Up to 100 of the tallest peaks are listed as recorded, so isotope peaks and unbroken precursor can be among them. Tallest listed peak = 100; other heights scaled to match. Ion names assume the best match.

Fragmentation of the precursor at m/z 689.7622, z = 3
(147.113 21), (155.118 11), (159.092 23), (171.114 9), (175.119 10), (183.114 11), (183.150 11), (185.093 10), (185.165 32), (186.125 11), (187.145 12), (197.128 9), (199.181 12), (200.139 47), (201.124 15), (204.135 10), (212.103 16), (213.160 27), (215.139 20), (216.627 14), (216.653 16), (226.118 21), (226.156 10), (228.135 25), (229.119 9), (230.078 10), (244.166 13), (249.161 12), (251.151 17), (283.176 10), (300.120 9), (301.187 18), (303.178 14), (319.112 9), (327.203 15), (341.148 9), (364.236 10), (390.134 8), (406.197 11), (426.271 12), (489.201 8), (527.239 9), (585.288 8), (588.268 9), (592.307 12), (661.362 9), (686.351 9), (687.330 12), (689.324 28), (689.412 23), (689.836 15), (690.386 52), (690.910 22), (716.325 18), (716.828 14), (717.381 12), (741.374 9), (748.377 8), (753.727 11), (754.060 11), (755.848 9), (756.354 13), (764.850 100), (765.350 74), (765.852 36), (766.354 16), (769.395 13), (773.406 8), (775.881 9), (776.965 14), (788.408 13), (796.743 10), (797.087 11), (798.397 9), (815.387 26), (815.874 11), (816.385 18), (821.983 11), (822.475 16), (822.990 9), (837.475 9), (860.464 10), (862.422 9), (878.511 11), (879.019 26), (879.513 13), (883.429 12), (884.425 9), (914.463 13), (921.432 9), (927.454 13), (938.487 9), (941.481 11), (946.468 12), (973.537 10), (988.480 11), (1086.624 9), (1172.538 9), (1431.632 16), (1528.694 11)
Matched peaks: 147.11 y1, 185.17 a2, 200.14 y3-NH3 2+, 213.16 b2, 821.98 y15 2+
Ranking:
* VLLVGADNFTLLGKPLLRK (prob. 0.60)
* other (prob. 0.40)
Precursor neutral mass: 2066.265 Da

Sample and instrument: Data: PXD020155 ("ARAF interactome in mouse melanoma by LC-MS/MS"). Taxon: Mus musculus. The sample: strain: NRAS-mutated mouse melanoma cells; material: cultured melanoma cells; medium: HAM F-12 with 10% fetal bovine serum; extract: anti-ARAF immunoprecipitation, on-bead tryptic digest. The sample was digested using trypsin. The measurements used Q Exactive HF-X as the mass spectrometer and HCD for fragmentation.